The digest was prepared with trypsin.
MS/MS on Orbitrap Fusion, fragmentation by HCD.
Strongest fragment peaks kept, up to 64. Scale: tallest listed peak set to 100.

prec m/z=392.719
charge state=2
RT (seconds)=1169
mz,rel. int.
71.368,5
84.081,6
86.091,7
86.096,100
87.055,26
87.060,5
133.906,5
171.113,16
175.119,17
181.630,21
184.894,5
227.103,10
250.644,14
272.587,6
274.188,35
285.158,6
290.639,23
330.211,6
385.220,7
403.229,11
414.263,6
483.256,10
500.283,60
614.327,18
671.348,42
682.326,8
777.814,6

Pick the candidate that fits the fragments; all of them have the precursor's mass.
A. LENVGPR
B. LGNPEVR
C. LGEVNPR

LGNPEVR, listed as B. In terms of matched b and y ions, the counts are 2 for A, 9 for B and 4 for C.

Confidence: 0.99
Ion assignments: 86.096 [imm(L/I)] | 500.283 [y4] | 671.348 [y6] | 274.188 [y2] | 87.055 [imm(N)] | 614.327 [y5] | 175.119 [y1] | 171.113 [b2] | 250.644 [y4++] | 403.229 [y3] | 483.256 [y4-NH3] | 227.103 [PE internal] | 385.220 [y3-H2O] | 285.158 [b3]